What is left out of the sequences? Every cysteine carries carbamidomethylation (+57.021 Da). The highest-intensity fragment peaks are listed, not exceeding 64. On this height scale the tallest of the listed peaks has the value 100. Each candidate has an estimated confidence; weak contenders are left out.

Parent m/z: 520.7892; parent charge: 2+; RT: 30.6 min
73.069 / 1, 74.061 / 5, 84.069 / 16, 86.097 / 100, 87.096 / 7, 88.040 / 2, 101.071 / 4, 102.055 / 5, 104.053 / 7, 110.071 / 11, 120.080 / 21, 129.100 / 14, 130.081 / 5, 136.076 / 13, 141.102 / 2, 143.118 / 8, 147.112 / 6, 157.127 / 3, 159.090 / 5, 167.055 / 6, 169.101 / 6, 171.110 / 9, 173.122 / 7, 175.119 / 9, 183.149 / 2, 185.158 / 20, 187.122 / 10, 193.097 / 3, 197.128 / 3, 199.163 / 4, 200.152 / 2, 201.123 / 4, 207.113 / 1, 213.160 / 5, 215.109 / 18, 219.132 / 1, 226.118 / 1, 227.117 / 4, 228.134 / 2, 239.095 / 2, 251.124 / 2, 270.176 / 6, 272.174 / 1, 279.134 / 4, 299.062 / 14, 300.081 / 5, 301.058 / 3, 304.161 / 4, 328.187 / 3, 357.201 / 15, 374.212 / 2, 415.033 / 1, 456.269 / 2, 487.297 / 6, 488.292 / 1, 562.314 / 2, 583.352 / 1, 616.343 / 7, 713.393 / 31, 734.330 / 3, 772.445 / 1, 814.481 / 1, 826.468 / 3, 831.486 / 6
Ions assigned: immonium L/I = 86.10, y6 = 713.39, y6^2 = 357.20, y1 = 175.12, y5 = 616.34, y4 = 487.30, immonium E = 102.06, immonium Q = 101.07, y7 = 826.47, b3 = 328.19, immonium D = 88.04, y3 = 374.21
Candidate peptides:
1. VDLPEIQAR | 0.99
Mods: none; Formula: C45H77N13O15; Mass error: -2.3 ppm; Intensity explained: 39%; Bonds covered: 6 of 8; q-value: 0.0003; Neutral mass: 1039.564 Da; Residues whose order the peaks leave open: V1-D2, Q7-A8

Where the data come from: Material from Musa AAB Group was analysed. Experimental condition: material: fruit pulp; extract: phenol extraction, ammonium acetate precipitation, tryptic digest. The protease here was trypsin. Mass spectrometer used: Q Exactive.